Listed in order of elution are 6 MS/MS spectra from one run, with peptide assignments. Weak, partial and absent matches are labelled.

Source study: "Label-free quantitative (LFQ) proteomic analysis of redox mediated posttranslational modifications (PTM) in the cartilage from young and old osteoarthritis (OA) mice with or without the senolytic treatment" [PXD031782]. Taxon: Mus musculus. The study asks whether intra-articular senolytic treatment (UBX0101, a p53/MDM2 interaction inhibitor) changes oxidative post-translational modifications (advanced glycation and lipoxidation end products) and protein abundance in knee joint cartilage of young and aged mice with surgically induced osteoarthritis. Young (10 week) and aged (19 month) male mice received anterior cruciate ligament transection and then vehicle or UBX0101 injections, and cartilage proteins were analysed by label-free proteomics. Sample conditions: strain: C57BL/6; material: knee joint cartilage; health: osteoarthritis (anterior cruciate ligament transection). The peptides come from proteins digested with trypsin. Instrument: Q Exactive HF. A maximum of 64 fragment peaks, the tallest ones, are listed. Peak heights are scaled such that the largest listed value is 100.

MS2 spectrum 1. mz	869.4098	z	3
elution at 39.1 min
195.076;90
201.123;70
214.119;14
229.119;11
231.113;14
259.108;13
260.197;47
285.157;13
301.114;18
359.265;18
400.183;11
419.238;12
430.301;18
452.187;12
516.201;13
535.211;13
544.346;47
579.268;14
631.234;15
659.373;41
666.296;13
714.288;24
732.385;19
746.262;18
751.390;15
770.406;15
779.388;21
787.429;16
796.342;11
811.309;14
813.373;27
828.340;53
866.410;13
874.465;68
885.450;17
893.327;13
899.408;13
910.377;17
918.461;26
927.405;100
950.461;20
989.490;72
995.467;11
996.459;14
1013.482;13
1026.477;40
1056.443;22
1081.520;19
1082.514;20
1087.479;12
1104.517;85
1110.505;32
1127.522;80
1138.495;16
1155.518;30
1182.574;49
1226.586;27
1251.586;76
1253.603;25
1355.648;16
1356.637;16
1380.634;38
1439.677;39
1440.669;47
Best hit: SIVNNGH[Carbamidomethyl]SFNVEFDDSQDNAVLK - 0.70
Observed mass: 2605.208 Da
Fragment ions:
260.20	y2 +LK
359.27	y3 +V
430.30	y4 +A
544.35	y5 +N
659.37	y6 +D
787.43	y7 +Q
874.47	y8 +S
989.49	y9 +D
1104.52	y10 +D
1251.59	y11 +F
1380.63	y12 +E
201.12	b2 +SI
779.39	b7
866.41	b8 +S
1013.48	b9 +F
1127.52	b10 +N
1226.59	b11 +V
1355.65	b12 +E
770.41	y7-NH3
995.47	b9-H2O
996.46	b9-NH3
1110.51	b10-NH3
751.39	a7
214.12	VN internal
229.12	VE internal
285.16	NAV internal
301.11	DNA internal
400.18	DNAV internal

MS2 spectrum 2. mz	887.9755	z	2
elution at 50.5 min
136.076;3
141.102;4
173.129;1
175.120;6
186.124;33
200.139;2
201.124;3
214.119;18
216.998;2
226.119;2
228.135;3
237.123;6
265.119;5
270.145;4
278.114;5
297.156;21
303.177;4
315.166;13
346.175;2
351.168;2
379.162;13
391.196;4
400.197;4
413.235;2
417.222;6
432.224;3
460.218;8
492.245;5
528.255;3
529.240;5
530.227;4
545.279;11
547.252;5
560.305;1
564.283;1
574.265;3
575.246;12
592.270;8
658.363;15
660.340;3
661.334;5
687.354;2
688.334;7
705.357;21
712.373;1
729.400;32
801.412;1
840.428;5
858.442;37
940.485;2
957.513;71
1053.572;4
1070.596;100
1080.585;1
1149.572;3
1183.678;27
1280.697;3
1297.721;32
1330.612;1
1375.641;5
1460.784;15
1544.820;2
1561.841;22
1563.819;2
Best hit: [Carbamidomethyl]-GVTYNIIVEALQNQR - 0.40
Observed mass: 1773.936 Da
Fragment ions:
175.12	y1 +R
303.18	y2 +Q
417.22	y3 +N
545.28	y4 +Q
658.36	y5 +L
729.40	y6 +A
858.44	y7 +E
957.51	y8 +V
1070.60	y9 +I
1183.68	y10 +I
1297.72	y11 +N
1460.78	y12 +Y
1561.84	y13 +T
214.12	b2 +[Carbamidomethyl]-GV
315.17	b3 +T
592.27	b5 +YN
705.36	b6 +I
400.20	y3-NH3
528.26	y4-NH3
712.37	y6-NH3
840.43	y7-H2O
940.49	y8-NH3
1053.57	y9-NH3
1280.70	y11-NH3
1544.82	y13-NH3
297.16	b3-H2O
460.22	b4-H2O
574.27	b5-H2O
575.25	b5-NH3
688.33	b6-NH3
801.41	b7-NH3
186.12	a2
173.13	VT-CO internal
200.14	NI-CO internal
201.12	VT internal
228.14	NI internal
237.12	TY-CO internal
265.12	TY internal
278.11	YN internal
379.16	TYN internal
391.20	YNI internal
492.25	TYNI internal
136.08	imm Y

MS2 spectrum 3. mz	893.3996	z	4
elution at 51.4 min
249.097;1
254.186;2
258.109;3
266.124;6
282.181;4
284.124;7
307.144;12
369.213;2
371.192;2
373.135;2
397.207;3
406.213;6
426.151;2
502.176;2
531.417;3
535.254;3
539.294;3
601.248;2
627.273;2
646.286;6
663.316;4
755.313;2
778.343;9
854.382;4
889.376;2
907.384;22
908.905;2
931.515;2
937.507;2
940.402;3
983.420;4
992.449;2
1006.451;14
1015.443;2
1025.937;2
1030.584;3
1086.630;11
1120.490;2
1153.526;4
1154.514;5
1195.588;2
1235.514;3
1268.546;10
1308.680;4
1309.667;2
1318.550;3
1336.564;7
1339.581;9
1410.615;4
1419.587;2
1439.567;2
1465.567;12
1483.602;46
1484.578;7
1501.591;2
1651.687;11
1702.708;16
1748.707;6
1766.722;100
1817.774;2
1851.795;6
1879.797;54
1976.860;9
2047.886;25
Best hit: [Carbamidomethyl]-AHC[Carbamidomethyl]LSEVEHDTM[Oxidation]PADLPAIAADFVEDQEVC[Carbamidomethyl]K - 0.70
Observed mass: 3569.569 Da
Fragment ions:
307.14	y2 +C[Carbamidomethyl]K
406.21	y3 +V
535.25	y4 +E
663.32	y5 +Q
778.34	y6 +D
907.38	y7 +E
1006.45	y8 +V
1153.53	y9 +F
1268.55	y10 +D
1339.58	y11 +A
1410.62	y12 +A
266.12	b2 +[Carbamidomethyl]-AH
426.15	b3 +C[Carbamidomethyl]
755.31	b6 +LSE
854.38	b7 +V
983.42	b8 +E
1120.49	b9 +H
1235.51	b10 +D
1336.56	b11 +T
1483.60	b12 +M[Oxidation]
1651.69	b14 +PA
1766.72	b15 +D
1879.80	b16 +L
940.40	b16++
627.27	b16+++
1976.86	b17 +P
2047.89	b18 +A
646.29	y5-NH3
889.38	y7-H2O
1318.55	b11-H2O
1465.57	b12-H2O
1702.71	b15-CH4SO
1748.71	b15-H2O
1015.44	b18-H2O++
1851.80	a16
258.11	QE internal
282.18	LPA internal
284.12	PAD internal
371.19	IAAD internal
373.14	EDQ internal
397.21	PADL internal
502.18	EDQE internal

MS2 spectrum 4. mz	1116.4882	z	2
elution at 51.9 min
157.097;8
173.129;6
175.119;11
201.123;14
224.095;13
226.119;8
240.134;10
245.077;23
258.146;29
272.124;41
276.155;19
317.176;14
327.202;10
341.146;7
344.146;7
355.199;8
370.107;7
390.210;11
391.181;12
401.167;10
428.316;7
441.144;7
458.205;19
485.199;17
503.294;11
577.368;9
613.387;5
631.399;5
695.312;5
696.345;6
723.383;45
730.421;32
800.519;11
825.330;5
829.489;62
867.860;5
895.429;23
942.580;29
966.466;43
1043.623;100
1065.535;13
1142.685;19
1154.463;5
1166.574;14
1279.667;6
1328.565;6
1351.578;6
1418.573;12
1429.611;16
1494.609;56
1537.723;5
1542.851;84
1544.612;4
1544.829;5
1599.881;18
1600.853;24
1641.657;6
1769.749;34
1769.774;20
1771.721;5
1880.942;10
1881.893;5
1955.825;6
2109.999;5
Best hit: ISFDPQDTFESEFYLDEK and a sodium ion in place of a proton (+21.982 Da), position not fixed by the fragments - 0.40
Observed mass: 2230.962 Da
Fragment ions:
276.16	y2 +EK
391.18	y3 +D
1328.57	y10
1429.61	y11 +T
1769.75	y14 +PQD
201.12	b2 +IS
1418.57	b12
258.15	y2-H2O
173.13	a2

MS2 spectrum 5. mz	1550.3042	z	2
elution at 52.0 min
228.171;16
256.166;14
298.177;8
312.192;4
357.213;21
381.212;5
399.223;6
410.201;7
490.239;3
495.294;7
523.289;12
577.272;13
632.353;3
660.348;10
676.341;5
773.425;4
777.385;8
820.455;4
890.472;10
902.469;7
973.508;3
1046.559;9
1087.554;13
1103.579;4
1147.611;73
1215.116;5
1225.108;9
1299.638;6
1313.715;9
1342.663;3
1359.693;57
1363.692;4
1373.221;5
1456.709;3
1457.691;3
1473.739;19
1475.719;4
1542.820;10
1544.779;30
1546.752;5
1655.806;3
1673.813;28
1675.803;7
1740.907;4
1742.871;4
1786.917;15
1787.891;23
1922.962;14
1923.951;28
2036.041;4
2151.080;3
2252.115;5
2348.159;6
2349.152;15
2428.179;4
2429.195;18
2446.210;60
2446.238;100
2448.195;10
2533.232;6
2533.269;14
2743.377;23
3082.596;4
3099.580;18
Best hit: [Carbamidomethyl]-VVTPLSPPTNLHLEANPDTGVLTVSWER - 0.75
Observed mass: 3098.594 Da
Fragment ions:
490.24	y3 +WER
577.27	y4 +S
676.34	y5 +V
777.39	y6 +T
890.47	y7 +L
1046.56	y9 +GV
1147.61	y10 +T
1359.69	y12 +PD
1473.74	y13 +N
1544.78	y14 +A
1673.81	y15 +E
1786.92	y16 +L
1923.95	y17 +H
2151.08	y19 +NL
2252.12	y20 +T
2349.15	y21 +P
2446.24	y22 +P
2533.27	y23 +S
2743.38	y25 +PL
256.17	b2 +[Carbamidomethyl]-VV
357.21	b3 +T
1313.72	b12
1740.91	b16
1342.66	y12-NH3
1456.71	y13-NH3
1655.81	y15-H2O
2429.20	y22-NH3
1215.12	y22-NH3++
1363.69	y25-NH3++
2036.04	b19-H2O
228.17	a2
298.18	VTP internal
312.19	TPL internal
399.22	TPLS internal
410.20	PPTN internal
523.29	PPTNL internal
660.35	PPTNLH internal

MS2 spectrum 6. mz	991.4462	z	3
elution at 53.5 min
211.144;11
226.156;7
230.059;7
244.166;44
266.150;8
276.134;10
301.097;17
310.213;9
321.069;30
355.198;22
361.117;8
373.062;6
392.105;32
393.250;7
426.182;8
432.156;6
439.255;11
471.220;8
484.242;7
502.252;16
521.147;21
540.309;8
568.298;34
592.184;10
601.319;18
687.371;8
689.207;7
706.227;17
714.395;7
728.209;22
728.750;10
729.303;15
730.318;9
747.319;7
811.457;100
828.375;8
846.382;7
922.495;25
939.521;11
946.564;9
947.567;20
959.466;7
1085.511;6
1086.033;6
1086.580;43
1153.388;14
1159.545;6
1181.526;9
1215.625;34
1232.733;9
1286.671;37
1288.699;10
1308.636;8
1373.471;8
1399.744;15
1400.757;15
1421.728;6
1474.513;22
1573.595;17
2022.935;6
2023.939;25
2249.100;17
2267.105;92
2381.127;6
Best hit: unidentified
Observed mass: 2971.317 Da